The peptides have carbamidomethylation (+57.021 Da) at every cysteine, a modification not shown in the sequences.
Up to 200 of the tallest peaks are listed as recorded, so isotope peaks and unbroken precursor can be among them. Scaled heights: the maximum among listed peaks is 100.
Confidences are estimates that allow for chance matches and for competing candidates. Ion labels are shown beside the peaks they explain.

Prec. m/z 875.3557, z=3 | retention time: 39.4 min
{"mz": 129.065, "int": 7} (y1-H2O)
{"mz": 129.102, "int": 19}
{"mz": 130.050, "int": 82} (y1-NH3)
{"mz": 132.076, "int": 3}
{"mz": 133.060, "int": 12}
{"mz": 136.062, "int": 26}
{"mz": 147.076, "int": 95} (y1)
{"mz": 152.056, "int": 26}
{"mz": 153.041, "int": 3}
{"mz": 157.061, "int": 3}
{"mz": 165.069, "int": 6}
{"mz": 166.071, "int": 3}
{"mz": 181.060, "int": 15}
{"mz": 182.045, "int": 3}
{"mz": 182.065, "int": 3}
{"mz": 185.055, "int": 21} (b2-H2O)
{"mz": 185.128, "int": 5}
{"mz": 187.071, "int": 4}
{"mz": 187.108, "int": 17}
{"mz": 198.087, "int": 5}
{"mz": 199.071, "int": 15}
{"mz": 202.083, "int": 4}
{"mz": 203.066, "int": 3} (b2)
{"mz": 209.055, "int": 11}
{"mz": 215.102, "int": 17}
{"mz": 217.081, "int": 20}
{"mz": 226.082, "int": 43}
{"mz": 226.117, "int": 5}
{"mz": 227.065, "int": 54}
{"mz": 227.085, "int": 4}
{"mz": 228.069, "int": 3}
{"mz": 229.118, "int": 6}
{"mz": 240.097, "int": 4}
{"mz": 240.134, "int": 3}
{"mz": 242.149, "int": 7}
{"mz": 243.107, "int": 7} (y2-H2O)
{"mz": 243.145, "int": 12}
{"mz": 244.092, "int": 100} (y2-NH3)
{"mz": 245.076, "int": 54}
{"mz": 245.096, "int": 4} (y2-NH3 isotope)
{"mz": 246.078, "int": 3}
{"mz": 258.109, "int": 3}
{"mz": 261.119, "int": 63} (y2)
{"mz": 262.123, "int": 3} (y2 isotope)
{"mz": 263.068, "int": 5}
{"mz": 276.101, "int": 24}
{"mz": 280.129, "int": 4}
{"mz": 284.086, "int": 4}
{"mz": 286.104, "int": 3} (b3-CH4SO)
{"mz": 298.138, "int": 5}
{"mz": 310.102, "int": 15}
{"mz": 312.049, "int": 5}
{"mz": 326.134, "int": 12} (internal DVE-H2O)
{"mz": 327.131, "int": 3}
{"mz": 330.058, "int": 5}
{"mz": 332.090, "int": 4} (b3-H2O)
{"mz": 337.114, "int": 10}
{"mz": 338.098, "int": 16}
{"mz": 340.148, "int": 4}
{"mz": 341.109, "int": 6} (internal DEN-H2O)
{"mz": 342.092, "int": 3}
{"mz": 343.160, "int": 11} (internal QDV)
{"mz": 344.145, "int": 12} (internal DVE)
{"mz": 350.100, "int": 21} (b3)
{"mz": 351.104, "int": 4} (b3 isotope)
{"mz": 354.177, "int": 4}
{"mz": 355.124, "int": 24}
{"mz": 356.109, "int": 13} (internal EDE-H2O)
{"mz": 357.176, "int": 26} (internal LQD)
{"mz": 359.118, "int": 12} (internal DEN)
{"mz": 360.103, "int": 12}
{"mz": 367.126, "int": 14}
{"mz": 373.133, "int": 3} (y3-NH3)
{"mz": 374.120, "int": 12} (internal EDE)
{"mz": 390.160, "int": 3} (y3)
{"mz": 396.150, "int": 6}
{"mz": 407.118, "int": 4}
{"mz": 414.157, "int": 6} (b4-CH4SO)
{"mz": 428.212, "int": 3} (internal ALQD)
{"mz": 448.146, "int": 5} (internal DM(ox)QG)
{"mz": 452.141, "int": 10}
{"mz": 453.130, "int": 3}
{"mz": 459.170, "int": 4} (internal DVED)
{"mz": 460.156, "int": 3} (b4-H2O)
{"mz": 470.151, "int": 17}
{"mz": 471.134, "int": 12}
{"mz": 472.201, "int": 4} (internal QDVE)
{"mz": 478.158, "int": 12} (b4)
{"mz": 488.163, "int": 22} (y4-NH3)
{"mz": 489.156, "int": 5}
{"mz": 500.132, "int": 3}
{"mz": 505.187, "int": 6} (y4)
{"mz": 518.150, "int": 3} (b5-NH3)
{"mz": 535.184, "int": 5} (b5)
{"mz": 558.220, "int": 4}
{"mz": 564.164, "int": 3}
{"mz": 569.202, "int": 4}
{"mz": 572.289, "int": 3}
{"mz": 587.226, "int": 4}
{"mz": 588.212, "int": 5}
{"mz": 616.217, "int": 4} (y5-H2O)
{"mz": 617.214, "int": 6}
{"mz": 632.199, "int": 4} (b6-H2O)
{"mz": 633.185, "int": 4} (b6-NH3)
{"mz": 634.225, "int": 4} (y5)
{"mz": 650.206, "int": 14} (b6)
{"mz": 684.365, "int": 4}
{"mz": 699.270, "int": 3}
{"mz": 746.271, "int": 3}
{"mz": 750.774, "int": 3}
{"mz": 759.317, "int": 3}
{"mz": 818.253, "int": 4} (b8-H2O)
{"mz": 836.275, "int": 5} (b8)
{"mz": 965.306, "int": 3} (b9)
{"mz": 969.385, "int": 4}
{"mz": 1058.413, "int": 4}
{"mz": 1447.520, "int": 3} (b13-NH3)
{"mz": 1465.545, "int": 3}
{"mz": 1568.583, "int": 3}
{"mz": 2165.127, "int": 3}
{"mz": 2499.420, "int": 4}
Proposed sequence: SDM(ox)QGDGEEQNKEALQDVEDENQ (confidence 90%)
Mods: oxidation on M3; Mass error: -0.4 ppm; Intensity explained: 48%; Backbone bonds with an ion: 12 of 22; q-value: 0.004; Protein's organism: Mus musculus; Precursor neutral mass: 2623.045 Da; Order not fixed by the main ion series: S1-D2, G7-E8, Q10-V18

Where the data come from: Sample: Mus musculus. Digestion of the proteins employed trypsin. Mass spectrometer: Q Exactive.